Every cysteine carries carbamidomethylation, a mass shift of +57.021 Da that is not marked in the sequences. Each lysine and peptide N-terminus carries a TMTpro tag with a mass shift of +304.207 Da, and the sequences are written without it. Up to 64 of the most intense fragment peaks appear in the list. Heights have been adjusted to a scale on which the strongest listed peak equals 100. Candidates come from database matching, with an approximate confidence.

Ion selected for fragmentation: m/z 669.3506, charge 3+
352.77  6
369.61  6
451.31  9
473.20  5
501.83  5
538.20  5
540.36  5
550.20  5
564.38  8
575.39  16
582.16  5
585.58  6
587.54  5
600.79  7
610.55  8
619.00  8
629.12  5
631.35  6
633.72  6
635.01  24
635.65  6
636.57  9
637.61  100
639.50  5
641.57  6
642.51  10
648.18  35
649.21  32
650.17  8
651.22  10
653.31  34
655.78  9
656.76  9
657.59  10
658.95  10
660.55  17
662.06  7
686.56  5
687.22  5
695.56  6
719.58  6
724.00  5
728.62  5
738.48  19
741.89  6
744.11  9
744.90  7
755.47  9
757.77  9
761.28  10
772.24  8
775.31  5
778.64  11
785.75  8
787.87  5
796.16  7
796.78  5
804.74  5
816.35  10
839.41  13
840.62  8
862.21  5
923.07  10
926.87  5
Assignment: SAPSQASSFTPPASGGPR (confidence 90%)
Precursor mass error: +5.5 ppm | Explained intensity: 12% | Bonds covered: 3 of 17 | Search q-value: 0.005 | Residues the ladder does not order: S1-Q5, A6-T10, P11-A13, S14-R18
Assigned peaks: 473.20: y5, 575.39: b9-H2O 2+, 635.01: b10 2+, 738.48: y8, 775.31: b5, 839.41: y9 or b15 2+

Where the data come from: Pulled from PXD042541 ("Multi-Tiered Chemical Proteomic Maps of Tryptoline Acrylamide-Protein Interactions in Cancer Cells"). The sample under study is from Homo sapiens. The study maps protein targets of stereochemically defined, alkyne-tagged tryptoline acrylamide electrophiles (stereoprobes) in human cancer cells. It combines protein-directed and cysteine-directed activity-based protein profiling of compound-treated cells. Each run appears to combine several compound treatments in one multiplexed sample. Sample details: strain: Ramos; material: cells. Peptides were generated by digestion with trypsin. Which fragmentation method? CID. Low-resolution MS/MS; allow 0.5 m/z on fragment masses.